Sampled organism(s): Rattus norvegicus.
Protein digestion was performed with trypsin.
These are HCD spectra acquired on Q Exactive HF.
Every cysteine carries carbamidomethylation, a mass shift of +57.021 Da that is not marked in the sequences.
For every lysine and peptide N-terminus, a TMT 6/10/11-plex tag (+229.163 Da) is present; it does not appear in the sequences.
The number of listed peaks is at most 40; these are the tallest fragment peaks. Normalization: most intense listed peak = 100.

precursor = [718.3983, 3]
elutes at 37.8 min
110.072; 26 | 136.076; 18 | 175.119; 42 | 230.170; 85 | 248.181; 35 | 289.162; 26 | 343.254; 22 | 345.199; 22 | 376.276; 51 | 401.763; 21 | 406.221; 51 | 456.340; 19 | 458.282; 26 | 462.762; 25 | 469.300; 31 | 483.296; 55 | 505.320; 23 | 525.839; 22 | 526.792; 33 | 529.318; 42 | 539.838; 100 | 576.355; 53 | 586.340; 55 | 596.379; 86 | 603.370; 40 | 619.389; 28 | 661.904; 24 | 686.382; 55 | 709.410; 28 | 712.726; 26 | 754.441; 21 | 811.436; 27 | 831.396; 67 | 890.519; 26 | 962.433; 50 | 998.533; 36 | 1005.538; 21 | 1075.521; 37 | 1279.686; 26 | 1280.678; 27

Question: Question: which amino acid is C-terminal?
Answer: Arginine (R).

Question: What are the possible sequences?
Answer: KGASYLLMGQVEENR (confidence 0.99)

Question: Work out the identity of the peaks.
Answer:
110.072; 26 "unknown" | 136.076; 18 "Imm-Y" | 175.119; 42 "y1" | 230.170; 85 "cleaved tag" | 248.181; 35 "unknown" | 289.162; 26 "y2" | 343.254; 22 "unknown" | 345.199; 22 "unknown" | 376.276; 51 "unknown" | 401.763; 21 "b4++" | 406.221; 51 "unknown" | 456.340; 19 "unknown" | 458.282; 26 "unknown" | 462.762; 25 "unknown" | 469.300; 31 "unknown" | 483.296; 55 "b5++" | 505.320; 23 "unknown" | 525.839; 22 "unknown" | 526.792; 33 "unknown" | 529.318; 42 "unknown" | 539.838; 100 "b6++" | 576.355; 53 "unknown" | 586.340; 55 "unknown" | 596.379; 86 "b7++" | 603.370; 40 "unknown" | 619.389; 28 "unknown" | 661.904; 24 "b8++" | 686.382; 55 "unknown" | 709.410; 28 "unknown" | 712.726; 26 "p-NH3+++" | 754.441; 21 "b10++" | 811.436; 27 "unknown" | 831.396; 67 "y7" | 890.519; 26 "unknown" | 962.433; 50 "y8" | 998.533; 36 "unknown" | 1005.538; 21 "unknown" | 1075.521; 37 "y9" | 1279.686; 26 "unknown" | 1280.678; 27 "unknown"

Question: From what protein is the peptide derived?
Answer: Procollagen C-endopeptidase enhancer 1 (Pcolce, O08628), residues 417 to 431.

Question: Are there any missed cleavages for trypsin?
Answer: 1: after K1.

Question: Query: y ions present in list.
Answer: y1, y2, y7, y8 and y9.